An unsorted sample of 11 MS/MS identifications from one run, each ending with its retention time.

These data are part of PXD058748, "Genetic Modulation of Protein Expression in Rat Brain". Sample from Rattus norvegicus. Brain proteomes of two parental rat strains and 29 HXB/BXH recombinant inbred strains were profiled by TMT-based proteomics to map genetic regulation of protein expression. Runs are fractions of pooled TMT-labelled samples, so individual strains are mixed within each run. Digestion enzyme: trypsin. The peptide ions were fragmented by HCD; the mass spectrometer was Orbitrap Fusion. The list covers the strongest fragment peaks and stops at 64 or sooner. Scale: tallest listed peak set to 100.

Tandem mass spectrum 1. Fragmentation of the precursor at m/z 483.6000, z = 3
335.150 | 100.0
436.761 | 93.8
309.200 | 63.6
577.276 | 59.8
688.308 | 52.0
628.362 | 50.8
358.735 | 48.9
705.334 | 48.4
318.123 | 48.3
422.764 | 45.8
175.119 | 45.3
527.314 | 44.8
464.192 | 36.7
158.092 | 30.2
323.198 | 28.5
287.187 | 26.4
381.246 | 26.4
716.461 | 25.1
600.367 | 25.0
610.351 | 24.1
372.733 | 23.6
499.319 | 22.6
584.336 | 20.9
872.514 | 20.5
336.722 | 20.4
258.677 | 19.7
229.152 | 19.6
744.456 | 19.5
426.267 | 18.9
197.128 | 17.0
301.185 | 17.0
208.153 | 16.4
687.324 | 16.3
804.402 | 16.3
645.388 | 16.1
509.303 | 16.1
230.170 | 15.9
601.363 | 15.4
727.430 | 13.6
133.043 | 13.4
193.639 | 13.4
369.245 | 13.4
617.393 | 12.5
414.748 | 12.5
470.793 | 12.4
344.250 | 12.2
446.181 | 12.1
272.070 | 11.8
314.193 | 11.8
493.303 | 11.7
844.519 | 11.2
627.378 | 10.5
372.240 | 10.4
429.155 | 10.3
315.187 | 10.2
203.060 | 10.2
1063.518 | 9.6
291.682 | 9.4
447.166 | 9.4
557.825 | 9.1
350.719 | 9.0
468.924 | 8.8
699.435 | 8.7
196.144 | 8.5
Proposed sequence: [+229.1629]-RGTTVQLEC[+57.0215]R (prob. 0.99)
Ion assignments:
133.043 imm C(cam)
158.092 y1-NH3
175.119 y1
193.639 b1++
230.170 cleaved tag
314.193 b4-H2O++
318.123 y2-NH3
323.198 b4++
335.150 y2
372.733 b5++
426.267 b2-NH3
436.761 b6++
446.181 y3-H2O
447.166 y3-NH3
464.192 y3
493.303 b7++
527.314 b3-NH3
557.825 b8++
577.276 y4
617.393 a4
627.378 b4-H2O
628.362 b4-NH3
645.388 b4
687.324 y5-H2O
688.308 y5-NH3
705.334 y5
716.461 a5
727.430 b5-NH3
744.456 b5
804.402 y6
844.519 a6
872.514 b6
1063.518 y9
RT (min): 13.2

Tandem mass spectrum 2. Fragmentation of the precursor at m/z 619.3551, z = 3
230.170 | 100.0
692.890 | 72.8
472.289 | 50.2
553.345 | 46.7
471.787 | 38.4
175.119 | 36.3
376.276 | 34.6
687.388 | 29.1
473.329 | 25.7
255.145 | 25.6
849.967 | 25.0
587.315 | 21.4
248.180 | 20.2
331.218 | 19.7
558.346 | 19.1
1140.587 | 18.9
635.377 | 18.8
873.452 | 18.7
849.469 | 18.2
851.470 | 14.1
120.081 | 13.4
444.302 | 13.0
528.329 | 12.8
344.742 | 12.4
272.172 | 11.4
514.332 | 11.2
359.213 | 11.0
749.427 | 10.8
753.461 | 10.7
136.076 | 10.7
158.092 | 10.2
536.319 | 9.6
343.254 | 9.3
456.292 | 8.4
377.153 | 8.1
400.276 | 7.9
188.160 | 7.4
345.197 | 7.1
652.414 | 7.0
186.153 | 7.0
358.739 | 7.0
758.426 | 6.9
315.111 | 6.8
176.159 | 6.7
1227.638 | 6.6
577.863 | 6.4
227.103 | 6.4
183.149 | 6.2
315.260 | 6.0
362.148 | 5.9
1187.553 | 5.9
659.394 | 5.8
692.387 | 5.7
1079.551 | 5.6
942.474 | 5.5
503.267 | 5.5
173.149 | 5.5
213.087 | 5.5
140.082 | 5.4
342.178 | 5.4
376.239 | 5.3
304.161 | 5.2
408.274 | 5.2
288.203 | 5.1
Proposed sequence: [+229.1629]-EK[+229.1629]PELVDDLSPR (prob. 0.99)
Ion assignments:
158.092 y1-NH3
175.119 y1
230.170 cleaved tag
255.145 y2-NH3
272.172 y2
331.218 a1
342.178 y3-NH3
358.739 b2++
359.213 b1
471.787 b4++
472.289 y4
528.329 b5++
577.863 b6++
587.315 y5
635.377 b7++
692.890 b8++
749.427 b9++
1140.587 y10
RT (min): 33.0

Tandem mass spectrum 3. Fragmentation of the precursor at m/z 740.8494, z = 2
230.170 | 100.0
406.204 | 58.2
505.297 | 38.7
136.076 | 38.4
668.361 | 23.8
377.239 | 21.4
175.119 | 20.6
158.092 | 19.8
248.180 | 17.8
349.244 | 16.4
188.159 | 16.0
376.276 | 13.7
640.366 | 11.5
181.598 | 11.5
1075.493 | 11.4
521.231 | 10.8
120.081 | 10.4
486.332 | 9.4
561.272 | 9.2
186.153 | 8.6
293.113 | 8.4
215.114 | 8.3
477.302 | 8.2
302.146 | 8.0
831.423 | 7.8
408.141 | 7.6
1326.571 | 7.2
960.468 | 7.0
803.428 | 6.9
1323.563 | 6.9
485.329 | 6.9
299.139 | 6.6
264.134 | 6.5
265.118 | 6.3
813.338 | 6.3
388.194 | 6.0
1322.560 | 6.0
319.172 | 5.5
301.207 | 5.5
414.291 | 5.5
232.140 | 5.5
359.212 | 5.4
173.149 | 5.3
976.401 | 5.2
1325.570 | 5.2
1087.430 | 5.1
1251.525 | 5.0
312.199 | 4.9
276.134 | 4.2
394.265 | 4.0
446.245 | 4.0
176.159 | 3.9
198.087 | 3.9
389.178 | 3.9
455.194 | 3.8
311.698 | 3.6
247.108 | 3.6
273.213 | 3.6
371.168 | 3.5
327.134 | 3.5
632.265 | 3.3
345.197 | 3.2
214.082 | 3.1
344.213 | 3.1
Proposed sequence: [+229.1629]-FQYYEDSSGR (prob. 0.99)
Ion assignments:
120.081 imm F
136.076 imm Y
158.092 y1-NH3
175.119 y1
215.114 y2-NH3
230.170 cleaved tag
232.140 y2
265.118 internal-YE-CO
293.113 internal-YE
299.139 internal-YY-CO
302.146 y3-NH3
319.172 y3
327.134 internal-YY
349.244 a1
377.239 b1
388.194 y4-H2O
389.178 y4-NH3
406.204 y4
408.141 internal-YED
455.194 internal-QYY
477.302 a2
505.297 b2
521.231 y5
632.265 y6-H2O
640.366 a3
668.361 b3
803.428 a4
813.338 y7
831.423 b4
960.468 b5
976.401 y8
1075.493 b6
1087.430 y9-NH3
RT (min): 27.9

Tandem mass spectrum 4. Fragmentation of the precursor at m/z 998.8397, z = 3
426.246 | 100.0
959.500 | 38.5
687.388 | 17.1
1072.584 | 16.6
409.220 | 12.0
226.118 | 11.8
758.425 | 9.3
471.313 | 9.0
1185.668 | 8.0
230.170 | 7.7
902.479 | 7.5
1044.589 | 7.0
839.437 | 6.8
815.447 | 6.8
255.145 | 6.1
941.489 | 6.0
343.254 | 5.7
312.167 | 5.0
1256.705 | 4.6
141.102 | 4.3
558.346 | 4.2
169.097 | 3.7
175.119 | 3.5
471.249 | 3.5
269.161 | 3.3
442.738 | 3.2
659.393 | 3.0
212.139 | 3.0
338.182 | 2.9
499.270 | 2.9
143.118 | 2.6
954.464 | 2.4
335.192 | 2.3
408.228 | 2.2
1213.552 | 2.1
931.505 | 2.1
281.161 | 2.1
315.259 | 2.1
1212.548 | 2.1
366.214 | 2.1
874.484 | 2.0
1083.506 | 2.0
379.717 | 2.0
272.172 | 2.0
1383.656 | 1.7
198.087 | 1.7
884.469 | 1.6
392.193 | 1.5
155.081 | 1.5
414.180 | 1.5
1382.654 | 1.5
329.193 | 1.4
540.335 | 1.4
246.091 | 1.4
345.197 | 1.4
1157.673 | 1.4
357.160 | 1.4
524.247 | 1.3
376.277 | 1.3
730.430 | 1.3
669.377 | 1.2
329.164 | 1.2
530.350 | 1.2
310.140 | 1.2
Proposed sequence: [+229.1629]-LQSEAGSGILAPAGMGLEEDGLQDPGPR (prob. 0.99)
Ion assignments:
141.102 internal-AP-CO
155.081 internal-PG
169.097 internal-AP
175.119 y1
226.118 internal-PAG
230.170 cleaved tag
246.091 internal-GMG
255.145 y2-NH3
272.172 y2
312.167 y3-NH3
315.259 a1
329.193 y3
343.254 b1
357.160 internal-PAGM
409.220 y4-NH3
414.180 internal-PAGMG
426.246 y4
471.313 b2
524.247 y5-NH3
530.350 a3
540.335 b3-H2O
558.346 b3
659.393 a4
669.377 b4-H2O
687.388 b4
730.430 a5
758.425 b5
815.447 b6
839.437 y8
874.484 a7
884.469 b7-H2O
902.479 b7
931.505 a8
941.489 b8-H2O
954.464 y9
959.500 b8
1044.589 a9
1072.584 b9
1083.506 y10
1157.673 a10
1185.668 b10
1212.548 y11
1213.552 y11 iso1
1256.705 b11
1382.654 y13
1383.656 y13 iso1
RT (min): 49.9

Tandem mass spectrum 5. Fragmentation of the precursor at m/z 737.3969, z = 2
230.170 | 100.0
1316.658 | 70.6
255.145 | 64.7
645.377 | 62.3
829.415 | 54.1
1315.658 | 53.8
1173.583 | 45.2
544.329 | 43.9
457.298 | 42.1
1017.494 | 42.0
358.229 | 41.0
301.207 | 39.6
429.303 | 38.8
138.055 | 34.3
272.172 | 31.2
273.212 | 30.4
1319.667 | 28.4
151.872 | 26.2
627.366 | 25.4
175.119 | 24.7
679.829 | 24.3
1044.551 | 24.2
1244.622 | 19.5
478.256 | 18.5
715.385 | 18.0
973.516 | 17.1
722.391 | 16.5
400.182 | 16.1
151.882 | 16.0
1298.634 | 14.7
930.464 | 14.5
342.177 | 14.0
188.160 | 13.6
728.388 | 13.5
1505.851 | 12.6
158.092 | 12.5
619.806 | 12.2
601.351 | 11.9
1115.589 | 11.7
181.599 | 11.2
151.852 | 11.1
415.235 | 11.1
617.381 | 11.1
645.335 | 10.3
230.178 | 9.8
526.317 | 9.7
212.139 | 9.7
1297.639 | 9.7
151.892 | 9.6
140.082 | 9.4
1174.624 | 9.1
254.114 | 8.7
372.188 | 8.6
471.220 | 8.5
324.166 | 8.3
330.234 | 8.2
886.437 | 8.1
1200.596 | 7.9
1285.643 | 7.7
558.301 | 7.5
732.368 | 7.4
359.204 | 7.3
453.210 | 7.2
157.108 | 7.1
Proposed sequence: [+229.1629]-AGVSTPSSGAASPR (prob. 0.99)
Ion assignments:
157.108 y1-H2O
158.092 y1-NH3
175.119 y1
230.170 cleaved tag
255.145 y2-NH3
272.172 y2
273.212 a1
301.207 b1
330.234 a2
342.177 y3-NH3
358.229 b2
359.204 y3
400.182 internal-PSSGA
429.303 a3
457.298 b3
471.220 internal-PSSGAA
526.317 b4-H2O
544.329 b4
558.301 y6
617.381 a5
627.366 b5-H2O
645.335 y7
645.377 b5
728.388 parent-H2O++
732.368 y8
829.415 y9
930.464 y10
973.516 b9
1017.494 y11
1044.551 b10
1115.589 b11
1173.583 y13
RT (min): 13.9

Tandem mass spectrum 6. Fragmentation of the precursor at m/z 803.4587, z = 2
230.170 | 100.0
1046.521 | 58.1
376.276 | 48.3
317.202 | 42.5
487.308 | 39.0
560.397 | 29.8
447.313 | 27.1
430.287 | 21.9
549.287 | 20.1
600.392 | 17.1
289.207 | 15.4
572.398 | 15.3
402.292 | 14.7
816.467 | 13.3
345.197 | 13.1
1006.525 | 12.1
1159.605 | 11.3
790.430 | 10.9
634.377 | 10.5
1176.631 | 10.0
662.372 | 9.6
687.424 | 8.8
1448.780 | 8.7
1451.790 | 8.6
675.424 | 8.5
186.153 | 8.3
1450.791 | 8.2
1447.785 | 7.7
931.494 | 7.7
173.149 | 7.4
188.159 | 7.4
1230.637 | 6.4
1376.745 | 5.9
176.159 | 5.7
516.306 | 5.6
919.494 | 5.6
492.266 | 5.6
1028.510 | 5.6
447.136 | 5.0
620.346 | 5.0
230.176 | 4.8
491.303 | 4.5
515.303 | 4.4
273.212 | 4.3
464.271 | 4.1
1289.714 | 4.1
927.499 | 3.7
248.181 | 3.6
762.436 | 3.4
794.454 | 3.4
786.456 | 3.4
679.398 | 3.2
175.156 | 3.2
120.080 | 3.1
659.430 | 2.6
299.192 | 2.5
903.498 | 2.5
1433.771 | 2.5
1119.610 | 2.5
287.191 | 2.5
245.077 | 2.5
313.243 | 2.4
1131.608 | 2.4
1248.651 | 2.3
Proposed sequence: [+229.1629]-SLGLSDEDIAK[+229.1629] (prob. 0.99)
Ion assignments:
230.170 cleaved tag
245.077 internal-DE
289.207 a1
317.202 b1
376.276 y1
402.292 a2
430.287 b2
447.136 internal-SDED
447.313 y2
487.308 b3
560.397 y3
572.398 a4
600.392 b4
659.430 a5
675.424 y4
687.424 b5
786.456 y5-H2O
794.454 parent-H2O++
903.498 a7
919.494 y6
931.494 b7
1006.525 y7
1028.510 b8-H2O
1046.521 b8
1119.610 y8
1131.608 a9
1159.605 b9
1176.631 y9
1230.637 b10
1289.714 y10
RT (min): 35.7

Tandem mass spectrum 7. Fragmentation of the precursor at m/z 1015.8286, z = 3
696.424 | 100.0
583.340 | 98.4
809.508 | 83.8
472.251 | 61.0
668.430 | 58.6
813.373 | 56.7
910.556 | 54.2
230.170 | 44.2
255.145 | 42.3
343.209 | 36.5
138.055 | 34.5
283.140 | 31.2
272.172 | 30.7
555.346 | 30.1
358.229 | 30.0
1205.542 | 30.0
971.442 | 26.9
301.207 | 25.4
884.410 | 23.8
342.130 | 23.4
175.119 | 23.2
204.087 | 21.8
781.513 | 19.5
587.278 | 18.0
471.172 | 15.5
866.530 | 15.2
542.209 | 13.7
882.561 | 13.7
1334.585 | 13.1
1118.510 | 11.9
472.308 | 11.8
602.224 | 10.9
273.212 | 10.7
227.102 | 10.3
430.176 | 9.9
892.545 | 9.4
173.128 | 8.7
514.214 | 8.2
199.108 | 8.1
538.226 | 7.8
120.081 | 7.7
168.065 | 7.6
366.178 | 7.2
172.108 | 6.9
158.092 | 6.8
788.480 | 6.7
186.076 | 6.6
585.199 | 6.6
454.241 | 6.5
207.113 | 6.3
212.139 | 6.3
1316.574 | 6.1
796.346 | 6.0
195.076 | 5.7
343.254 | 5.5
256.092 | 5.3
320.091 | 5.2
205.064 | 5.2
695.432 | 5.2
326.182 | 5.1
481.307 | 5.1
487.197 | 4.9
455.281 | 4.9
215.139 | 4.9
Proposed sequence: [+229.1629]-AGPQLLTPGQM[+15.9949]GDSLESFSAPEDEAPR (prob. 0.99)
Ion assignments:
120.081 imm F
158.092 y1-NH3
172.108 y3++
175.119 y1
199.108 internal-TP
205.064 internal-M[+15.9949]G
215.139 internal-LT
227.102 internal-PE
230.170 cleaved tag
255.145 y2-NH3
272.172 y2
273.212 a1
283.140 internal-GPQ
301.207 b1
320.091 internal-M[+15.9949]GD
326.182 y3-NH3
342.130 internal-PED
343.209 y3
358.229 b2
430.176 internal-PGQM[+15.9949]
454.241 y4-H2O
455.281 b3
471.172 internal-PEDE
472.251 y4
487.197 internal-PGQM[+15.9949]G
542.209 internal-PEDEA
555.346 a4
583.340 b4
587.278 y5
602.224 internal-PGQM[+15.9949]GD
668.430 a5
696.424 b5
781.513 a6
796.346 y7-NH3
809.508 b6
813.373 y7
882.561 a7
884.410 y8
892.545 b7-H2O
910.556 b7
971.442 y9
1118.510 y10
1205.542 y11
1316.574 y12-H2O
1334.585 y12
RT (min): 45.2

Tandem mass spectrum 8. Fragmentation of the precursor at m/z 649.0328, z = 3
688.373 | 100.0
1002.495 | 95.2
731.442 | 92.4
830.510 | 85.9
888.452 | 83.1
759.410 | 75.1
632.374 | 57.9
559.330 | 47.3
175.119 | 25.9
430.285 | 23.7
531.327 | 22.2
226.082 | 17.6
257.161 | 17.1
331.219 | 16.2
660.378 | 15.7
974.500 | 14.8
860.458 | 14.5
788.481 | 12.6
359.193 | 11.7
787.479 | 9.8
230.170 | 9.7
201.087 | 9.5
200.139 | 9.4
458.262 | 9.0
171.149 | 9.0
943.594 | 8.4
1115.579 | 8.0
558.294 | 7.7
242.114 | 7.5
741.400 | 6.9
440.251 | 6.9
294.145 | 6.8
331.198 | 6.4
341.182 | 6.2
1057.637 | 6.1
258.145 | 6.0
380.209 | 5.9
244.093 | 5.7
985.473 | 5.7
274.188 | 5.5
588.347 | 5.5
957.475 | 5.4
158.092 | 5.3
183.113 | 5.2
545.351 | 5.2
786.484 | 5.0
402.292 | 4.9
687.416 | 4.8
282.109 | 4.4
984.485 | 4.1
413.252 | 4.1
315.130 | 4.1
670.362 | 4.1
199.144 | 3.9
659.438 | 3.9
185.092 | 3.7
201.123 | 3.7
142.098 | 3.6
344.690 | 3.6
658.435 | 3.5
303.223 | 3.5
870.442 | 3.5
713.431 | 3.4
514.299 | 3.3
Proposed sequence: [+229.1629]-TVEEAENIVVTTGVVR (prob. 0.99)
Ion assignments:
158.092 y1-NH3
171.149 internal-VV-CO
175.119 y1
183.113 internal-VT-H2O
199.144 internal-VV
201.087 internal-EA
201.123 internal-VT
226.082 internal-EN-H2O
230.170 cleaved tag
244.093 internal-EN
257.161 y2-NH3
258.145 internal-TGV
274.188 y2
303.223 a1
315.130 internal-AEN
331.219 b1
359.193 internal-VTTG
402.292 a2
413.252 y4-NH3
430.285 b2
514.299 y5-NH3
531.327 y5
559.330 b3
632.374 y6
660.378 a4
670.362 b4-H2O
688.373 b4
713.431 y7-H2O
731.442 y7
741.400 b5-H2O
759.410 b5
830.510 y8
860.458 a6
870.442 b6-H2O
888.452 b6
943.594 y9
974.500 a7
984.485 b7-H2O
985.473 b7-NH3
1002.495 b7
1057.637 y10
1115.579 b8
RT (min): 45.2

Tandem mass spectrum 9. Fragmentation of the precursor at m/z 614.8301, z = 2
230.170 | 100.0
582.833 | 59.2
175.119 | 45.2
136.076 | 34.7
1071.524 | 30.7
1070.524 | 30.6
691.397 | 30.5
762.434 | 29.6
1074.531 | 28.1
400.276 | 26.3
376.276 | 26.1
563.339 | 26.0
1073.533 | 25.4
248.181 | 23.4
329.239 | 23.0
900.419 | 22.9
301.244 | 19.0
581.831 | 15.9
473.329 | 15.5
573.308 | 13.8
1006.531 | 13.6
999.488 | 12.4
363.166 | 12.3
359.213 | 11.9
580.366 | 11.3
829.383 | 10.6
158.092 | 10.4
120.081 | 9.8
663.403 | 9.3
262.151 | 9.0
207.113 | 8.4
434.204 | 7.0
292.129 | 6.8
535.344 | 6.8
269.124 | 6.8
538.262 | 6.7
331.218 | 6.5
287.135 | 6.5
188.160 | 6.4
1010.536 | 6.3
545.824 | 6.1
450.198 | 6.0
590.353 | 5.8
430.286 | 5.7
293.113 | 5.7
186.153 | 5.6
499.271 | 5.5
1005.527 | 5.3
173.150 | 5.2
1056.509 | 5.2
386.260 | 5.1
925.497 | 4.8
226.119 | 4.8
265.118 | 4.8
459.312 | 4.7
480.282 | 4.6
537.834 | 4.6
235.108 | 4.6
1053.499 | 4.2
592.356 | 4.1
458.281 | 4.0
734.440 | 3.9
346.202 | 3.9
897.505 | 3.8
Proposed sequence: [+229.1629]-VAYQAYER (prob. 0.99)
Ion assignments:
136.076 imm Y
158.092 y1-NH3
175.119 y1
230.170 cleaved tag
287.135 y2-NH3
301.244 a1
329.239 b1
363.166 internal-AYQ
400.276 b2
434.204 internal-AYQA
450.198 y3-NH3
535.344 a3
538.262 y4
563.339 b3
663.403 a4
691.397 b4
734.440 a5
762.434 b5
829.383 y6
897.505 a6
900.419 y7
925.497 b6
RT (min): 21.8

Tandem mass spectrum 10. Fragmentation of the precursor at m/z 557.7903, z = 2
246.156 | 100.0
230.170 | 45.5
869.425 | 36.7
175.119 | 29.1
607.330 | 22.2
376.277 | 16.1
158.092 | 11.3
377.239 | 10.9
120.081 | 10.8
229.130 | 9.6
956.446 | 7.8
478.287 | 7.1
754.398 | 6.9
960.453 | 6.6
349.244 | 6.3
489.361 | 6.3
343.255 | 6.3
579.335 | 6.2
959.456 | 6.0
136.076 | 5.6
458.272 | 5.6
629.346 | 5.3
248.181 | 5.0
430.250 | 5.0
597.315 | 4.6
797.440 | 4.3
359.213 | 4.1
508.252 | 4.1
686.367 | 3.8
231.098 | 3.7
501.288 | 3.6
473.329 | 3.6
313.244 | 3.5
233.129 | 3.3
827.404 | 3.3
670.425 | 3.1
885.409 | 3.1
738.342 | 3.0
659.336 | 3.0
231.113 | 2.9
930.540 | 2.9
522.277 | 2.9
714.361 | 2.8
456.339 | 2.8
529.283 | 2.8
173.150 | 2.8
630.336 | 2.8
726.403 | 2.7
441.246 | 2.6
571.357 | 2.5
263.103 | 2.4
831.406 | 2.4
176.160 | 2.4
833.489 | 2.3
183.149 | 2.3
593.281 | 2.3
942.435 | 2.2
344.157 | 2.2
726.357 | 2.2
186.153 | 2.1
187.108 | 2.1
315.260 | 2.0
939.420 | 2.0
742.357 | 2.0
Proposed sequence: [+229.1629]-FTEFDAR (prob. 0.99)
Ion assignments:
120.081 imm F
158.092 y1-NH3
175.119 y1
229.130 y2-NH3
230.170 cleaved tag
231.098 internal-TE
246.156 y2
263.103 internal-FD
344.157 y3-NH3
349.244 a1
377.239 b1
478.287 b2
508.252 y4
579.335 a3
607.330 b3
726.403 a4
738.342 y6
754.398 b4
869.425 b5
RT (min): 30.9

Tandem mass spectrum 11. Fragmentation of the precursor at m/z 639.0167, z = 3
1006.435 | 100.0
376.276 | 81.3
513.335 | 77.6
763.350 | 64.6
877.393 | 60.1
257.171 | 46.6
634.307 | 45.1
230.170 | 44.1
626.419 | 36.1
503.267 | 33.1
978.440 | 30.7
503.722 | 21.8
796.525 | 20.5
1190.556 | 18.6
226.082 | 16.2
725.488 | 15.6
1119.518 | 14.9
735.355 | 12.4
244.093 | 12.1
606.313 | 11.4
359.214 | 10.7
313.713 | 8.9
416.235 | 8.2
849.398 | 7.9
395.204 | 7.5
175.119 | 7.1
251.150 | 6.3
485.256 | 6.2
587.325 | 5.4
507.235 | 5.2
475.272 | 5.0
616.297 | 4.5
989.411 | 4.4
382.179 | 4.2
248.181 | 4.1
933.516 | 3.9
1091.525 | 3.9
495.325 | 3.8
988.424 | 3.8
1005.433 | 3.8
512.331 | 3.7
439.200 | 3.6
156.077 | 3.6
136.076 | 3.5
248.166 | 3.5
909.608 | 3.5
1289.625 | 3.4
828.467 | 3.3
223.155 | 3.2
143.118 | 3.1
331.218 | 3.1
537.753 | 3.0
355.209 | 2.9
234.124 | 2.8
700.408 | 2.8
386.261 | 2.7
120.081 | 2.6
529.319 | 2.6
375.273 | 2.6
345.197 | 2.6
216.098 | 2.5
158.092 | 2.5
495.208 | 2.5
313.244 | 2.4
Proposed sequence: [+229.1629]-EGSMENEIAVLHK[+229.1629] (prob. 0.99)
Ion assignments:
216.098 internal-EN-CO
223.155 internal-LH-CO
226.082 internal-EN-H2O
230.170 cleaved tag
244.093 internal-EN
251.150 internal-LH
257.171 y2++
313.713 y3++
331.218 a1
359.214 b1
376.276 y1
416.235 b2
475.272 a3
485.256 b3-H2O
495.325 y2-H2O
503.267 b3
513.335 y2
606.313 a4
616.297 b4-H2O
626.419 y3
634.307 b4
725.488 y4
735.355 a5
763.350 b5
796.525 y5
849.398 a6
877.393 b6
909.608 y6
978.440 a7
988.424 b7-H2O
989.411 b7-NH3
1006.435 b7
1091.525 a8
1119.518 b8
1190.556 b9
1289.625 b10
RT (min): 35.2